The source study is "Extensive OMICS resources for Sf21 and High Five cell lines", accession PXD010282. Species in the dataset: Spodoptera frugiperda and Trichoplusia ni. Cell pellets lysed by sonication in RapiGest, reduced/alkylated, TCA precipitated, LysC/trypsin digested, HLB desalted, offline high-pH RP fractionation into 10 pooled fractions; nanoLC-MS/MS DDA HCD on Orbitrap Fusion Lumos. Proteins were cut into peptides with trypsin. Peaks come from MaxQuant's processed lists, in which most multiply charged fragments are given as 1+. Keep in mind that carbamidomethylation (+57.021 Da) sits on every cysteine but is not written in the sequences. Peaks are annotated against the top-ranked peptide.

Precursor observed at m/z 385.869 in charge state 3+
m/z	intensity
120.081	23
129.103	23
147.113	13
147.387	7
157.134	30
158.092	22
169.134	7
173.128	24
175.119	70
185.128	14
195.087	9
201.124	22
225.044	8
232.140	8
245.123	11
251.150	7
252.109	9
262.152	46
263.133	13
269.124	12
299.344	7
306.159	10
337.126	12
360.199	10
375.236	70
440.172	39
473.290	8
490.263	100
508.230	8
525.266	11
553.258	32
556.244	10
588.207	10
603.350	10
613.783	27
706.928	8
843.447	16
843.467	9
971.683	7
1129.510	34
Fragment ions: [(175.119, "y1"), (262.152, "y2"), (375.236, "y3"), (490.263, "y4"), (603.350, "y5"), (440.172, "b4"), (553.258, "b5"), (158.092, "y1-NH3"), (245.123, "y2-NH3"), (173.128, "int(LS-CO)"), (195.087, "int(HG)"), (201.124, "int(LS)"), (252.109, "int(NH)")]
Hits:
* MNHGLLDLSR, 99%
Molecular formula: C48H82N16O15S | Calculated mass: 1154.5866 Da | Explained intensity: 57% | Bonds covered: 6 of 9 | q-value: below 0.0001 | From protein: Patj homolog (LOC113496563, A0A7E5VTF8) | Location: 140-149 | Protein's organism: Trichoplusia ni